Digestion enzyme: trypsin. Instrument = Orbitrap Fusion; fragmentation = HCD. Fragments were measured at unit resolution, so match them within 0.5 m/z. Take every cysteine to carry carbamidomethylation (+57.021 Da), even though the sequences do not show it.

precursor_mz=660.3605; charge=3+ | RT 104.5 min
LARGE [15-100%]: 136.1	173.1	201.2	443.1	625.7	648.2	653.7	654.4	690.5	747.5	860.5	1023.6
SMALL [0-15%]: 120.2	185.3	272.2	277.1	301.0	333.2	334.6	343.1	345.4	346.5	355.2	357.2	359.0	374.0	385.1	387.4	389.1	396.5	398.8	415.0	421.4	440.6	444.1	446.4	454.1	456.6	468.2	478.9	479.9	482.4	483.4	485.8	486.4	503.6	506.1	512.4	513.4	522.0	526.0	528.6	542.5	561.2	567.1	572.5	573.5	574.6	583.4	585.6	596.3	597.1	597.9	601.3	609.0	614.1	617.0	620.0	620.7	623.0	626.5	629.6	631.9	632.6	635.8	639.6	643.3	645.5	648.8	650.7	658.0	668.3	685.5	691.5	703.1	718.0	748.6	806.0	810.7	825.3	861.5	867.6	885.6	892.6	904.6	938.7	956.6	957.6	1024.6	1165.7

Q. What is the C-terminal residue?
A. Lysine (K).

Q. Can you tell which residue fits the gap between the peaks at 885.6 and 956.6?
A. With a residue mass of 71.0, alanine (A) matches the gap of 71.0.

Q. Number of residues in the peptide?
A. The peptide has 18 residues.

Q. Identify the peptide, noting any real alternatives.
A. TVIGDVTQAAYLGPFLWK, secure

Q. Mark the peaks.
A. 120.2 -> Imm-F, 136.1 -> Imm-Y, 173.1 -> a(2), 201.2 -> b(2), 333.2 -> y(2), 443.1 -> b(9)^2, 446.4 -> y(3), 486.4 -> b(5), 583.4 -> y(10)^2, 617.0 -> b(12)^2, 645.5 -> b(13)^2, 654.4 -> precursor-18^3, 690.5 -> y(5), 691.5 -> y(5) M+1, 747.5 -> y(6), 748.6 -> y(6) M+1, 860.5 -> y(7), 861.5 -> y(7) M+1, 885.6 -> b(9), 938.7 -> b(10)-18, 956.6 -> b(10), 957.6 -> b(10) M+1, 1023.6 -> y(8), 1024.6 -> y(8) M+1, 1165.7 -> y(10)